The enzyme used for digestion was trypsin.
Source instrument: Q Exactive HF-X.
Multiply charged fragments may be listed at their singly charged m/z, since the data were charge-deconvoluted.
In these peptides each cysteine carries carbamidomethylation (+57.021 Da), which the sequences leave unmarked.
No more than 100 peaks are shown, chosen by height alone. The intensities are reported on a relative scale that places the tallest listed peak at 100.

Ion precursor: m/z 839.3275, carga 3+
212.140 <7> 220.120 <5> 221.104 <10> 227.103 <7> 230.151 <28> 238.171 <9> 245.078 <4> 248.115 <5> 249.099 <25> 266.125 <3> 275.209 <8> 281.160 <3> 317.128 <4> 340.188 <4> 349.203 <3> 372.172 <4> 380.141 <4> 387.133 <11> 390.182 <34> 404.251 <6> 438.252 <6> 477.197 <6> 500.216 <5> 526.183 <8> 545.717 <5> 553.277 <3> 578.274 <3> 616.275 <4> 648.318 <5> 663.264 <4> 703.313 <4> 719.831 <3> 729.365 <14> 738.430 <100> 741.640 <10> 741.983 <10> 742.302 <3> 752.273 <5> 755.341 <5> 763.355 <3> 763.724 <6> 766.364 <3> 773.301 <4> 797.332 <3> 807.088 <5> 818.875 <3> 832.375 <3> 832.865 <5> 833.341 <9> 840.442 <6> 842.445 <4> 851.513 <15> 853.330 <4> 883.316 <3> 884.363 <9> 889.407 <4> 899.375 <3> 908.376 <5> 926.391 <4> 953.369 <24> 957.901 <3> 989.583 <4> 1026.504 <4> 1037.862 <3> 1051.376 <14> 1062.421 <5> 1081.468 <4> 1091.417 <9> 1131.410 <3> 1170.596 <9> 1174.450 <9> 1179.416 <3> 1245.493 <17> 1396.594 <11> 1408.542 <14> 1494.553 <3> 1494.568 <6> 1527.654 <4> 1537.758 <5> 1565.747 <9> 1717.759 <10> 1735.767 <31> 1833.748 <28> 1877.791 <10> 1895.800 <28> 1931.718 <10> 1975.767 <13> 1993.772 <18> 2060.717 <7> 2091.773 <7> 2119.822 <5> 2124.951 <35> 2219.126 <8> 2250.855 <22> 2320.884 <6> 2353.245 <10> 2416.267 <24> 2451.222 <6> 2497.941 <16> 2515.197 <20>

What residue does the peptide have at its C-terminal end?
K = lysine.

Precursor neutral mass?
The expression (m/z − 1.00728) × 3 evaluates to 2514.961 Da.

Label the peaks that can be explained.
238.171 y2 +SK(+4.03), 438.252 y4 +AE, 553.277 y5 +D, 899.375 y7 +CW, 1174.450 y9 +CD, 1245.493 y10 +A, 1408.542 y11 +Y, 773.301 y12²⁺ +H, 2119.822 y17, 2250.855 y18 +M, 266.125 b2 +QH, 349.203 y3-H2O, 248.115 b2-H2O, 249.099 b2-NH3, 380.141 b3-NH3, 752.273 b6-NH3, 883.316 b7-NH3, 953.369 b8-H2O, 1091.417 b9-NH3, 545.717 b9-H2O²⁺, 663.264 b11-NH3²⁺, 2060.717 b16-H2O, 1131.410 b18-NH3²⁺, 833.341 precursor-H2O³⁺

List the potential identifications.
QHMENEMAHYACDCWDAESK(+4.03)
Reliability: 99%